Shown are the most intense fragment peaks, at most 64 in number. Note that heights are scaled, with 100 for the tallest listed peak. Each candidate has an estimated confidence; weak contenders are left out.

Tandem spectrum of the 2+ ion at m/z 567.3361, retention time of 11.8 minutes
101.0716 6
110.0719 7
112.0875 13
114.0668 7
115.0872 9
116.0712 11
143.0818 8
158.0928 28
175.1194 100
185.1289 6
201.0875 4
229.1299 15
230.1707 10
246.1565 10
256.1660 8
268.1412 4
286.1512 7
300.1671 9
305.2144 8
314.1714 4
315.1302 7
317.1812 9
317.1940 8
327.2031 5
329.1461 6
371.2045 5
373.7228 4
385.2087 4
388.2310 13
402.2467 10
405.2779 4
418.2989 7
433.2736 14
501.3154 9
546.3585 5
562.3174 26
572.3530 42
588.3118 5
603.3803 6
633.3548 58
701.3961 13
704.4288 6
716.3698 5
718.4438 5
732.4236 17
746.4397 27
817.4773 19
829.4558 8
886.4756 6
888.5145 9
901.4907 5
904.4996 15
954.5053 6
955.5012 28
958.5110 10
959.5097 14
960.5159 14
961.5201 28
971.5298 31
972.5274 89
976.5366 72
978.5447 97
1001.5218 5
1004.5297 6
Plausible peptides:
1. [TMTpro]-QEALAAAR [0.50]
2. [TMTpro]-QEAIAAAR [0.50]
Mass alone cannot separate the I and L versions.
Neutral mass: 1132.658 Da
Peak annotations, taking the likeliest candidate: y1 = 175.1194 | y2 = 246.1565 | y3 = 317.1940 | y4 = 388.2310 | y5 = 501.3154 | y6 = 572.3530 | y7 = 701.3961 | b1 = 433.2736 | b2 = 562.3174 | b3 = 633.3548 | b4 = 746.4397 | b5 = 817.4773 | b6 = 888.5145 | y1-NH3 = 158.0928 | y2-NH3 = 229.1299 | y3-NH3 = 300.1671 | y4-NH3 = 371.2045 | a1 = 405.2779 | a4 = 718.4438 | internal ALA = 256.1660 | internal EAL = 314.1714 | internal ALAA = 327.2031 | internal EALA = 385.2087 | imm. Q = 101.0716 | imm. R-NH3 = 112.0875 | cleaved tag = 305.2144

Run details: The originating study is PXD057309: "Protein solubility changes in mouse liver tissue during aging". The sample material stems from Mus musculus. Experimental condition: run type: fraction series; material: liver; fraction: 22. Proteolysis: trypsin. Instrument = Orbitrap Exploris 480; fragmentation = HCD.